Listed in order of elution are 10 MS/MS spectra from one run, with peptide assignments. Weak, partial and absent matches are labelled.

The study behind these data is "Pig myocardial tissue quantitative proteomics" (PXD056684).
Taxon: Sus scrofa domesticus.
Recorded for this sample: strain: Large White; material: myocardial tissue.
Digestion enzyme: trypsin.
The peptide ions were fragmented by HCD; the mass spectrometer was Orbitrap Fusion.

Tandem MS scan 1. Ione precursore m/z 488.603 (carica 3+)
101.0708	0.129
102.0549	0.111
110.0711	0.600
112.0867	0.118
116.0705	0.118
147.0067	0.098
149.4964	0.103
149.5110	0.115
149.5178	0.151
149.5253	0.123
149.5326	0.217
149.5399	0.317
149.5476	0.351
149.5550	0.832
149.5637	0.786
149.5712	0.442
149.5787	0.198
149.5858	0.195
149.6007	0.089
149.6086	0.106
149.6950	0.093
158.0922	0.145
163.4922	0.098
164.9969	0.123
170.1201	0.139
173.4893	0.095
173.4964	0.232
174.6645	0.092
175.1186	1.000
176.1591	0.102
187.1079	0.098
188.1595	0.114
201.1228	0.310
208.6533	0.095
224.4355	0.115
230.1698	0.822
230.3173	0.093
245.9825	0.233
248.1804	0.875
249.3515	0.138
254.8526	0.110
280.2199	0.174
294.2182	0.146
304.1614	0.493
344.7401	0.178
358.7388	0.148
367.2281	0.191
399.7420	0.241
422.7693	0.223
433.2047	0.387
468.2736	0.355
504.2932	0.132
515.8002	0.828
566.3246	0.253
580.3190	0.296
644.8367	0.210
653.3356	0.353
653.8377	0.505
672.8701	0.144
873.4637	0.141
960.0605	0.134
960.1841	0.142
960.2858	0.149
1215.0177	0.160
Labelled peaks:
175.1186  y(1) +R
304.1614  y(2) +E
433.2047  y(3) +E
294.2182  b(1)(2+) +[TMT6plex]-K[TMT6plex]
358.7388  b(2)(2+) +E
422.7693  b(3)(2+) +Q
515.8002  b(5)(2+) +AD
580.3190  b(6)(2+) +E
644.8367  b(7)(2+) +E
158.0922  y(1)-17
101.0708  imm(Q)
102.0549  imm(E)
112.0867  imm(R-17)
230.1698  whole tag
Call: [TMT6plex]-K[TMT6plex]EQADEER selected as M+1, probability 99%
Formula: C55[13C]8H105N15[15N]2O22
Explained intensity: 31%
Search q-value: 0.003

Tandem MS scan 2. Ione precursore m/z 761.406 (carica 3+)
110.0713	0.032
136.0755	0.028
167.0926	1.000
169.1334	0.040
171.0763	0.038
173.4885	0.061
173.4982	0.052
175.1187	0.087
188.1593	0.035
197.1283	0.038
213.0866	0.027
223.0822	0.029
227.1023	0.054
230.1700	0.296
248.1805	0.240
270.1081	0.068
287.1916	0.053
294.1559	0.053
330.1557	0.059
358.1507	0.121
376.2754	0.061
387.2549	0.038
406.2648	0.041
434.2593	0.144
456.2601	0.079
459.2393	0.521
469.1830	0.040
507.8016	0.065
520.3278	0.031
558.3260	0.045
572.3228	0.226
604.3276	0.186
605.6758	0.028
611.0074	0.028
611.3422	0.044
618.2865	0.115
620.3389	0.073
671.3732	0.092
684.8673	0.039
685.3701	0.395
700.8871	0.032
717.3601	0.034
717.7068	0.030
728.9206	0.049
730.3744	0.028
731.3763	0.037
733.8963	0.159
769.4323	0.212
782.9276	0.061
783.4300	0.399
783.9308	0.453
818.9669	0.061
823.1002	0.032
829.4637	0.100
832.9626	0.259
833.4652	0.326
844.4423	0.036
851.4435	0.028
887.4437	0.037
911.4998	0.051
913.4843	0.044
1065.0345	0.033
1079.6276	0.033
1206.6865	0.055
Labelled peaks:
618.2865  y(4)
717.3601  y(5) +V
913.4843  y(7) +PV
287.1916  b(1) +[TMT6plex]-G
459.2393  b(3) +GD
507.8016  b(6)(2+) +PTK[TMT6plex]
572.3228  b(7)(2+) +E
685.3701  b(9)(2+) +PE
733.8963  b(10)(2+) +P
783.4300  b(11)(2+) +V
832.9626  b(12)(2+) +V
270.1081  internal GDP
911.4998  internal PTK[TMT6plex]EPE
110.0713  imm(H)
136.0755  imm(Y)
230.1700  whole tag
783.9308  b(11)(2+) 13C
833.4652  b(12)(2+) 13C
Call: [TMT6plex]-GGDPTK[TMT6plex]EPEPVVH[Carbamidomethyl]YEI, probability 70%; else none of these, probability 30%

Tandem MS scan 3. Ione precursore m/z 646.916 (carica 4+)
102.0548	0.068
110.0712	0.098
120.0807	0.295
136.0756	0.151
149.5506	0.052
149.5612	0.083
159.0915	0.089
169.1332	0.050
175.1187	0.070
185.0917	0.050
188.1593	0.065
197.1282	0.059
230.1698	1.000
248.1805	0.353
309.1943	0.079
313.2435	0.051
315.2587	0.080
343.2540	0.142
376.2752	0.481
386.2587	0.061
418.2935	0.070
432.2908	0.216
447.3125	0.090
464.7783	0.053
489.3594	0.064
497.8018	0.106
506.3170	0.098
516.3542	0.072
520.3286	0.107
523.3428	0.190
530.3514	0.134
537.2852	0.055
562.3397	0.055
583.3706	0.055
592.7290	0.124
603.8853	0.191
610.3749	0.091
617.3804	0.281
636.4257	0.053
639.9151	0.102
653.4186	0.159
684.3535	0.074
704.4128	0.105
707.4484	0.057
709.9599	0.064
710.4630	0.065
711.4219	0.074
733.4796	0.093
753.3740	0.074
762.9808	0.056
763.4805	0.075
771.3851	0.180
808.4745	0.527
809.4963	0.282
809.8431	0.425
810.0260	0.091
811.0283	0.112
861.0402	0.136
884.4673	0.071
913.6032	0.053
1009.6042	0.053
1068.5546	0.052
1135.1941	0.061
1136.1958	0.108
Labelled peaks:
376.2752  y(1) +K[TMT6plex]
523.3428  y(2) +F
610.3749  y(3) +S
711.4219  y(4) +T
808.4745  y(5) +P
583.3706  y(6)(2+) +K[TMT6plex]
639.9151  y(7)(2+) +L
762.9808  y(9)(2+) +FV
861.0402  y(11)(2+) +PV
343.2540  b(1) +[TMT6plex]-L
506.3170  b(2) +Y
432.2908  b(3)(2+) +K[TMT6plex]
530.3514  b(5)(2+) +PV
603.8853  b(6)(2+) +F
653.4186  b(7)(2+) +V
709.9599  b(8)(2+) +L
592.7290  b(9)(3+) +K[TMT6plex]
315.2587  a(1)
913.6032  internal PVFVLK[TMT6plex]
120.0807  imm(F)
136.0756  imm(Y)
230.1698  whole tag
710.4630  b(8)(2+) 13C
763.4805  y(9)(2+) 13C
Call: [TMT6plex]-LYK[TMT6plex]PVFVLK[TMT6plex]PTSFK[TMT6plex] selected as M+1, probability 99%
Formula: C116[13C]16H211N21[15N]4O26
Explained intensity: 53%
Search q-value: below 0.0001

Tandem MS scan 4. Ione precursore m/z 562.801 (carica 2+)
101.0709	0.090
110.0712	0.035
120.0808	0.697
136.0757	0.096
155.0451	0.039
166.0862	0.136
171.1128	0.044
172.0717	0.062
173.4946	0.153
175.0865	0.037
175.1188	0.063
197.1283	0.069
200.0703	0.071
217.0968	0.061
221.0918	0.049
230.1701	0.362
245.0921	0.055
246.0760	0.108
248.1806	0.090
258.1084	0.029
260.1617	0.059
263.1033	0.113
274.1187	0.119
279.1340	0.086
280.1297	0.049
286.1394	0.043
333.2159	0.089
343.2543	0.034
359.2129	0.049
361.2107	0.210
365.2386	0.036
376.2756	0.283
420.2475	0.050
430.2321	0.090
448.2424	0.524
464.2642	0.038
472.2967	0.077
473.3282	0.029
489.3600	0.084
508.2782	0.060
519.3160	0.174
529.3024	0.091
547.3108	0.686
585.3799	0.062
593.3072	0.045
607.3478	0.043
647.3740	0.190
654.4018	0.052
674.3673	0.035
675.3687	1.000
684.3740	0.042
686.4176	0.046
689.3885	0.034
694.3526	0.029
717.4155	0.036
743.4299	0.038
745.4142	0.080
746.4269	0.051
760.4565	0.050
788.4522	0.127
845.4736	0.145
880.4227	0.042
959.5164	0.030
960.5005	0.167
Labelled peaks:
166.0862  y(1) +F
280.1297  y(2) +N
361.2107  b(1) +[TMT6plex]-M
448.2424  b(2) +S
547.3108  b(3) +V
675.3687  b(4) +Q
788.4522  b(5) +L
845.4736  b(6) +G
959.5164  b(7) +N
263.1033  y(2)-17
430.2321  b(2)-18
529.3024  b(3)-18
333.2159  a(1)
420.2475  a(2)
519.3160  a(3)
647.3740  a(4)
760.4565  a(5)
171.1128  internal LG
172.0717  internal GN
101.0709  imm(Q)
120.0808  imm(F)
230.1701  whole tag
Call: [TMT6plex]-MSVQLGNF, probability 99%
Formula: C47[13C]4H82N11[15N]O14S
Explained intensity: 65%
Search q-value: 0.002
Termini: one end was not made by the enzyme

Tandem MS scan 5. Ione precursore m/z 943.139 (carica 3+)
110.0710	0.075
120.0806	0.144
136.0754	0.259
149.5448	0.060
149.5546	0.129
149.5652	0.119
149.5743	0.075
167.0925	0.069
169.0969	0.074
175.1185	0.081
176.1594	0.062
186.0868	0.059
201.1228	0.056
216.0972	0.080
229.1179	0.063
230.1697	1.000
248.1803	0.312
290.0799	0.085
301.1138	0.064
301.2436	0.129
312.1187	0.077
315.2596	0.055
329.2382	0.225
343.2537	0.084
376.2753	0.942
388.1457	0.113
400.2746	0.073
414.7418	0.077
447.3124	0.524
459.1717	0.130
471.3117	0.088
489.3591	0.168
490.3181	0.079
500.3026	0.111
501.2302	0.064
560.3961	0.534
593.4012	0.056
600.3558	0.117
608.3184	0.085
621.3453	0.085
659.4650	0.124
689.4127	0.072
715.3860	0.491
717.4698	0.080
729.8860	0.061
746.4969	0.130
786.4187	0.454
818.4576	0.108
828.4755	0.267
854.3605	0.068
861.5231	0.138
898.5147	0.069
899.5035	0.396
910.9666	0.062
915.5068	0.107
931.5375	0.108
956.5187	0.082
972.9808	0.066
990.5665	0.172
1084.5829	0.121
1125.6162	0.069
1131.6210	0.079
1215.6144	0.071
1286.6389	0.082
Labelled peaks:
376.2753  y(1) +K[TMT6plex]
447.3124  y(2) +A
560.3961  y(3) +L
659.4650  y(4) +V
746.4969  y(5) +S
861.5231  y(6) +D
990.5665  y(7) +E
329.2382  b(1) +[TMT6plex]-V
400.2746  b(2) +A
471.3117  b(3) +A
600.3558  b(4) +E
715.3860  b(5) +N[Deamidated]
786.4187  b(6) +A
899.5035  b(7) +I
956.5187  b(8) +G
1084.5829  b(9) +Q
1286.6389  b(11) +SD
301.2436  a(1)
186.0868  internal GQ
201.1228  internal EV-28
216.0972  internal QS
229.1179  internal EV
290.0799  internal C[Carbamidomethyl]E
388.1457  internal GQSD
136.0754  imm(Y)
230.1697  whole tag
Call: [TMT6plex]-VAAEN[Deamidated]AIGQSDYC[Carbamidomethyl]EVEDSVLAK[TMT6plex], probability 99%
Formula: C115[13C]8H197N27[15N]2O44S
Explained intensity: 64%
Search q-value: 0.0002

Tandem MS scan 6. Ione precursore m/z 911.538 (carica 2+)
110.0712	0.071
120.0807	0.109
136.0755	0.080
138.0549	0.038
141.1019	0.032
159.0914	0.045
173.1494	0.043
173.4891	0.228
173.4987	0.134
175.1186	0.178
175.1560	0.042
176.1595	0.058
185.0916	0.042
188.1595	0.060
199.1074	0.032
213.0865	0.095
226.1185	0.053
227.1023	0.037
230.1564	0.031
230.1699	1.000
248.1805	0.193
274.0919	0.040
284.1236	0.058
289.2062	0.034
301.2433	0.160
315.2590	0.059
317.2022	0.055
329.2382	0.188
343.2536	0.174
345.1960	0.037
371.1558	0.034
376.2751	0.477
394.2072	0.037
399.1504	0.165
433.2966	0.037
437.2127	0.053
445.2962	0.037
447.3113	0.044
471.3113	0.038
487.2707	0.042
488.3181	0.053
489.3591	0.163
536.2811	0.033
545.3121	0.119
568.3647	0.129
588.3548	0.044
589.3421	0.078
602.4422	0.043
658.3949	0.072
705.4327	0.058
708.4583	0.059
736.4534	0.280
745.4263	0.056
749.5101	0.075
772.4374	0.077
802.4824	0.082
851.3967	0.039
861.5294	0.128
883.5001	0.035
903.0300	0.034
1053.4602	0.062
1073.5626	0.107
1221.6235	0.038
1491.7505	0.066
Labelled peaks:
376.2751  y(1) +K[TMT6plex]
489.3591  y(2) +I
602.4422  y(3) +I
749.5101  y(4) +F
317.2022  b(1) +[TMT6plex]-S
545.3121  b(2) +K[Succinyl]
658.3949  b(3) +I
745.4263  b(4) +S
1073.5626  b(7) +VND
289.2062  a(1)
903.0300  p-17(2+)
120.0807  imm(F)
230.1699  whole tag
Call: [TMT6plex]-SK[Succinyl]ISVNDFIIK[TMT6plex], probability 90%
Formula: C78[13C]8H142N16[15N]2O24
Explained intensity: 37%
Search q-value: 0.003

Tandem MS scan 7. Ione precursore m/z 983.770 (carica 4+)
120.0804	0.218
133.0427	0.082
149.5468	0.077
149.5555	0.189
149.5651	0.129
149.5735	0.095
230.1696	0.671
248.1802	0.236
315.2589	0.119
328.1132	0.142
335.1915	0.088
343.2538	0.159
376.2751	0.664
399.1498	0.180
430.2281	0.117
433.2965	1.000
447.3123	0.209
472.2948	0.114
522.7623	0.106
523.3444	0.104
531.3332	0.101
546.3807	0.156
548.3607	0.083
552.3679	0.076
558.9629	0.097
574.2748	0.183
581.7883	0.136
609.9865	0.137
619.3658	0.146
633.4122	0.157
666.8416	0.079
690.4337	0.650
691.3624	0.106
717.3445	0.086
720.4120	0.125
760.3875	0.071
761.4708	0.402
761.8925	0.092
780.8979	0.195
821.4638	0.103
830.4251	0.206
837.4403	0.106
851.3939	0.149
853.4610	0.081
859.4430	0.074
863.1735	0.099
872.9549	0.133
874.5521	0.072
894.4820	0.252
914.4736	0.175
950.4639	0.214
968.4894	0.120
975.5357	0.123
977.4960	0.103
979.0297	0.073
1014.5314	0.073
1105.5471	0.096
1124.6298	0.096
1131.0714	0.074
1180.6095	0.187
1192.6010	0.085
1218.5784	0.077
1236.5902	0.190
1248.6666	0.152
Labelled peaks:
376.2751  y(1) +K[TMT6plex]
433.2965  y(2) +G
546.3807  y(3) +L
633.4122  y(4) +S
690.4337  y(5) +G
761.4708  y(6) +A
874.5521  y(7) +L
531.3332  b(3) +[TMT6plex]-TSL
691.3624  b(4) +C[Carbamidomethyl]
851.3939  b(5) +C[Carbamidomethyl]
950.4639  b(6) +V
1236.5902  b(9) +QSA
894.4820  b(12)(2+) +PPK[TMT6plex]
1131.0714  b(17)(2+)
1180.6095  b(18)(2+) +V
1218.5784  b(9)-18
328.1132  internal PDD
399.1498  internal PDDA
552.3679  internal PPK[TMT6plex]
133.0427  imm(C(cam))
230.1696  whole tag
Call: [TMT6plex]-TSLC[Carbamidomethyl]C[Carbamidomethyl]VQSAPPK[TMT6plex]PATGM[Oxidation]VPDDAVEALAGSLGK[TMT6plex] selected as M+1, probability 75%; else [TMT6plex]-TSLC[Carbamidomethyl]C[Carbamidomethyl]VQSAPPK[TMT6plex]P[Oxidation]ATGMVPDDAVEALAGSLGK[TMT6plex] selected as M+1, probability 10%; else none of these, probability 15%

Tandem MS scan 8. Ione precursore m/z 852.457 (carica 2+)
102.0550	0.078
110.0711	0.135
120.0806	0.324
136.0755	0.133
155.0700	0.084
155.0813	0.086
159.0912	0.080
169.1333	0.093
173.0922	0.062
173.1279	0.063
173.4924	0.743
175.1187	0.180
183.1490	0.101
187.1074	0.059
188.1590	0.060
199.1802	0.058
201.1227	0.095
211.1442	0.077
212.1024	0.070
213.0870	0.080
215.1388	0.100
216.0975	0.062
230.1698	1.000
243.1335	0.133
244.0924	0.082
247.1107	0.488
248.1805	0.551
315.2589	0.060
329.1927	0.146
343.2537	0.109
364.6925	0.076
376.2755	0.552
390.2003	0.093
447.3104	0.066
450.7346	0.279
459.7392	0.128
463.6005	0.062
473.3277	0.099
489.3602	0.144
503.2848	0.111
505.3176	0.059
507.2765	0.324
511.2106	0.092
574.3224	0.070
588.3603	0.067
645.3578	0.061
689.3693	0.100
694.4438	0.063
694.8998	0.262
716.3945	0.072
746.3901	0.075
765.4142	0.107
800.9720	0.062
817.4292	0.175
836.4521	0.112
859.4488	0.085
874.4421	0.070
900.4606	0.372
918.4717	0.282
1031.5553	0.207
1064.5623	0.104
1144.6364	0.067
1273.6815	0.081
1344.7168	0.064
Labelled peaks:
247.1107  y(2) +PM
689.3693  b(5)
746.3901  b(6) +G
817.4292  b(7) +A
918.4717  b(8) +T
1031.5553  b(9) +I
1144.6364  b(10) +L
1273.6815  b(11) +E
1344.7168  b(12) +A
900.4606  b(8)-18
102.0550  imm(E)
230.1698  whole tag
Call: [TMT6plex]-GTEATGATILEAIPM, probability 99%
Formula: C71[13C]4H127N16[15N]O25S
Explained intensity: 30%
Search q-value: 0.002
Termini: one end was not made by the enzyme

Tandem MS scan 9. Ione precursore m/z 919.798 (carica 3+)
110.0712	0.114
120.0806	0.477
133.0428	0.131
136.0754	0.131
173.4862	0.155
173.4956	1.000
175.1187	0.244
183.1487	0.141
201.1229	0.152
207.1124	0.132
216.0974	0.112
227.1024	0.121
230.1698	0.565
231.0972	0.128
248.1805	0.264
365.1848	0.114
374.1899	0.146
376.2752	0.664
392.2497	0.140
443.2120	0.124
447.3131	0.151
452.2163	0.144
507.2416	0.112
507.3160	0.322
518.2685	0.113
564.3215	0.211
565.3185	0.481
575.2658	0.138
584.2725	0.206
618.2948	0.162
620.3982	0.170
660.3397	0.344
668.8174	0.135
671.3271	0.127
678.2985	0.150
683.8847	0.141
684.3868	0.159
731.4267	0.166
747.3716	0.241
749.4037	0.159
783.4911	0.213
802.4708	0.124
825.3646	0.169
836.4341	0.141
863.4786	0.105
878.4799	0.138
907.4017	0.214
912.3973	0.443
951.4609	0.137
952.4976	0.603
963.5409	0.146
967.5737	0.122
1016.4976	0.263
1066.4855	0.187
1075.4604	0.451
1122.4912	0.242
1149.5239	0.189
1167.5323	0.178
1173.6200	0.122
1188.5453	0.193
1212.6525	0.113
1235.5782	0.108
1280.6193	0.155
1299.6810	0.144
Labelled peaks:
175.1187  y(1) +R
1016.4976  y(8)
565.3185  b(3) +[TMT6plex]-TFS
749.4037  b(5) +PS
836.4341  b(6) +S
951.4609  b(7) +D
1066.4855  b(8) +D
1167.5323  b(9) +T
1280.6193  b(10) +L
671.3271  y(5)-64
952.4976  y(8)-64
1212.6525  y(10)-64
1299.6810  y(11)-64
1149.5239  b(9)-18
110.0712  imm(H)
120.0806  imm(F)
230.1698  whole tag
Call: [TMT6plex]-TFSPSSDDTLISFLPLAHM[Oxidation]FER selected as M+1, probability 85%; else [TMT6plex]-TFSPSSDDTLISFLP[Oxidation]LAHMFER selected as M+1, probability 5%
Formula: C122[13C]4H191N28[15N]O38S
Explained intensity: 31%
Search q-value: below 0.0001

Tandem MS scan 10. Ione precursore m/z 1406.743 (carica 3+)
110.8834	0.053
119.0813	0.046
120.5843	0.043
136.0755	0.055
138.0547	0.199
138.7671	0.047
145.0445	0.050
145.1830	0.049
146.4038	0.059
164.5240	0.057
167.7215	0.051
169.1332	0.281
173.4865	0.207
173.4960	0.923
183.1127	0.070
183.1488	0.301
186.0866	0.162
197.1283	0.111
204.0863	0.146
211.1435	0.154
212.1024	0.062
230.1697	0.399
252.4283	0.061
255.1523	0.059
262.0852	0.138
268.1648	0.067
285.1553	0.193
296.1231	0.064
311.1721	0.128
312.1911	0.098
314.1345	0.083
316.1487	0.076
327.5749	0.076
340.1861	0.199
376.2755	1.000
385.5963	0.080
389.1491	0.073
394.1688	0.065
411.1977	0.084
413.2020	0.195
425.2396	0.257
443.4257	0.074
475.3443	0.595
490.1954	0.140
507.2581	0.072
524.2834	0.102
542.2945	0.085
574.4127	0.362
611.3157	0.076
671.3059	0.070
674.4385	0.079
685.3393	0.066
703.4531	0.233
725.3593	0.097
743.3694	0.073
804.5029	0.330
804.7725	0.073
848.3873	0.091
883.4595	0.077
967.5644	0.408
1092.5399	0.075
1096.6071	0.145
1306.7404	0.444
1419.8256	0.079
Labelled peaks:
376.2755  y(1) +K[TMT6plex]
475.3443  y(2) +V
574.4127  y(3) +V
703.4531  y(4) +E
804.5029  y(5) +T
967.5644  y(6) +Y
1096.6071  y(7) +E
1306.7404  y(9) +PL
1419.8256  y(10) +L
186.0866  b(2) +NA
285.1553  b(3) +V
542.2945  b(6) +GSI
743.3694  b(8) +SN
411.1977  b(5)-18
524.2834  b(6)-18
611.3157  b(7)-18
725.3593  b(8)-18
169.1332  internal PV-28
183.1488  internal PI-28
197.1283  internal PV
211.1435  internal PI
212.1024  internal NP
262.0852  internal TC[Carbamidomethyl]
268.1648  internal GPI
296.1231  internal PSE-18
311.1721  internal GGPV
312.1911  internal PIT
314.1345  internal PSE
316.1487  internal SEV
340.1861  internal PLE
389.1491  internal C[Carbamidomethyl]ID
413.2020  internal PSEV
425.2396  internal PVID
490.1954  internal TC[Carbamidomethyl]ID
136.0755  imm(Y)
230.1697  whole tag
Call: NAVGSISNPSEVVGPITC[Carbamidomethyl]IDSYGGPVIDLPLEYTEVVK[TMT6plex], probability 90%
Formula: C185[13C]4H302N43[15N]O62S
Explained intensity: 71%
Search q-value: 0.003